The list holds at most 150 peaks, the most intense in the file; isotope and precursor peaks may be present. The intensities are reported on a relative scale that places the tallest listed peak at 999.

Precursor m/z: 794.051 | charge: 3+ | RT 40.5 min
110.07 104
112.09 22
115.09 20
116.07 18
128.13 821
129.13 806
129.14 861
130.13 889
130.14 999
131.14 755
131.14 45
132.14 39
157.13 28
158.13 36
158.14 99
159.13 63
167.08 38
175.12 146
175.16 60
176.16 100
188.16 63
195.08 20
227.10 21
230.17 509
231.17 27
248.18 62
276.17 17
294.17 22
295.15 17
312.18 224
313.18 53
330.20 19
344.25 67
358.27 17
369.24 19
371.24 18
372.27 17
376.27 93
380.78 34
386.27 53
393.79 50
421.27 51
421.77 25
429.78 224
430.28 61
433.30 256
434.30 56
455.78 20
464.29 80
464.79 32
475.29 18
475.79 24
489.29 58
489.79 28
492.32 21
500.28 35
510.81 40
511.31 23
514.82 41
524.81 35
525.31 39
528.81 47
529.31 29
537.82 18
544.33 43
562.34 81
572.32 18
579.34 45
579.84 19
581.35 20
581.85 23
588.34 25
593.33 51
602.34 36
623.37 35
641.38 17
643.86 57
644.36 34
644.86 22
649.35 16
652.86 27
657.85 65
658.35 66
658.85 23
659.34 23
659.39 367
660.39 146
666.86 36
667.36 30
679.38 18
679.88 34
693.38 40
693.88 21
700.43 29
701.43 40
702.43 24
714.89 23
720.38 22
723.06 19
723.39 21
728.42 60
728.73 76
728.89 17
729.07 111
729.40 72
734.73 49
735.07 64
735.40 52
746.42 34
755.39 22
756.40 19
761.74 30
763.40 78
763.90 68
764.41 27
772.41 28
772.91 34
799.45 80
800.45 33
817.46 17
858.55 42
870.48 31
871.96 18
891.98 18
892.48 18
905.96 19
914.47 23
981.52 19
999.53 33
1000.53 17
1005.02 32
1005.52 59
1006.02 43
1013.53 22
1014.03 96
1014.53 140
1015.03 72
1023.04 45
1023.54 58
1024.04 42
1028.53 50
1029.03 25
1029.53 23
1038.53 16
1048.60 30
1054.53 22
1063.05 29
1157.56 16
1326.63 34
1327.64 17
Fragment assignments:
y1 +K(+229.16) 376.27
y2 +G 433.30
y3 +E 562.34
y4 +P 659.39
y4^2 330.20
b1 +(+229.16)-R 386.27
b2^2 +K(+229.16) 372.27
b3 +D 858.55
b3^2 429.78
y3-H2O 544.33
y4-H2O 641.38
y5-H3PO4 728.42
y6-H3PO4 799.45
y7-H3PO4 870.48
y8-H3PO4 999.53
b3-NH3^2 421.27
b4-H3PO4^2 464.29
b5-H3PO4^2 528.81
b6-H3PO4^2 593.33
b7-H3PO4^2 657.85
b8-H3PO4^2 693.38
b9-H3PO4^2 728.89
imm R-NH3 112.09
intact tag 230.17
reporter 128.13
reporter 129.13
reporter 129.14
reporter 130.13
reporter 130.14
reporter 131.14
reporter 131.14
reporter 13C 132.14
intact tag 13C 231.17
b3-NH3^2 13C 421.77
b3^2 13C 430.28
y2 13C 434.30
b4-H3PO4^2 13C 464.79
b5-H3PO4^2 13C 529.31
b7-H3PO4^2 13C 658.35
b7-H3PO4^2 13C2 658.85
y4 13C 660.39
b8-H3PO4^2 13C 693.88
y6-H3PO4 13C 800.45
y8-H3PO4 13C 1000.53
Proposed sequence: (+229.16)-RK(+229.16)DS(+79.97)EEEAAS(+79.97)PEGK(+229.16)
Match confidence: 99%
Modified residues: a TMT 6/10/11-plex tag on the N-terminus, a TMT 6/10/11-plex tag on K2, phosphorylation on S4, phosphorylation on S10 and a TMT 6/10/11-plex tag on K14; Intensity explained: 65%; Bond coverage: 7 of 13; Taxon: Homo sapiens; Residues the ladder does not order: S4-S10

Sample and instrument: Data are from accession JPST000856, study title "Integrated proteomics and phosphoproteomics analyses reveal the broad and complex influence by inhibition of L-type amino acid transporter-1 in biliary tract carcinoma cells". Sample species: Homo sapiens. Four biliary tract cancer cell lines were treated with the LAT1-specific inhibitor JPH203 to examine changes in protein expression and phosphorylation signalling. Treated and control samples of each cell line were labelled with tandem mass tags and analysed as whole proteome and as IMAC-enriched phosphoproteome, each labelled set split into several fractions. Conditions of this sample: strain: KKU-100; material: biliary tract cancer cells; extract: IMAC phosphopeptide enrichment. Proteins were digested with trypsin. Run on Q Exactive.